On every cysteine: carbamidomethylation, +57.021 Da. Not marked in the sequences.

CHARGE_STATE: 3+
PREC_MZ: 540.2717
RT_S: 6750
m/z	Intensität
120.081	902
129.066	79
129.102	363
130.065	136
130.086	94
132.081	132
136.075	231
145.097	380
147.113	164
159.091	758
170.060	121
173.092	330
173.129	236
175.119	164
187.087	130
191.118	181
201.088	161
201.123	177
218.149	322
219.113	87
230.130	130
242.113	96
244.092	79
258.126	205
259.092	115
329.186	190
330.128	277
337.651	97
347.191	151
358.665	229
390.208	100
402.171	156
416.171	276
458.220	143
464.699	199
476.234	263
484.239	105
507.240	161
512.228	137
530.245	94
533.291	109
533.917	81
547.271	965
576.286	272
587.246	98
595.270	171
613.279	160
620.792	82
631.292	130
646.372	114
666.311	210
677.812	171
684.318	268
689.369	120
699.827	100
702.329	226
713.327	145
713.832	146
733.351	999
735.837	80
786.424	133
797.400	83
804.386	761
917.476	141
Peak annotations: 147.113 (y1 +K) | 218.149 (y2 +A) | 347.191 (y3 +E) | 476.234 (y4 +E) | 547.271 (y5 +A) | 733.351 (y6 +W) | 804.386 (y7 +A) | 917.476 (y8 +L) | 173.092 (b2 +TA) | 631.292 (b6) | 702.329 (b7 +A) | 129.102 (y1-H2O) | 130.086 (y1-NH3) | 201.123 (y2-NH3) | 458.220 (y4-H2O) | 530.245 (y5-NH3) | 358.665 (y6-NH3++) | 242.113 (b3-H2O) | 484.239 (b5-H2O) | 613.279 (b6-H2O) | 684.318 (b7-H2O) | 797.400 (b8-H2O) | 145.097 (a2) | 201.088 (internal EA) | 259.092 (internal EE) | 330.128 (internal EEA) | 159.091 (imm. W)
Proposed sequence: TASIEEALAWAEEAK
Reliability: 99%
Lower-ranked matches: none
Modified residues: none
Chemical formula: C71H111N17O26
Explained intensity: 56%
Bonds covered: 10 of 14
From protein: Urocanate hydratase (hutU, A0ABM5M2R1)
Observed mass: 1617.793 Da
Order taken from the database: T1-A2, S3-E6

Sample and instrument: The sample was prepared from Bacillus atrophaeus ATCC 9372. Experimental condition: strain: ATCC 9372; material: spores; extract: SDS-PAGE single band, trypsin digest. The peptides come from proteins digested with trypsin. Data were collected on Q Exactive HF.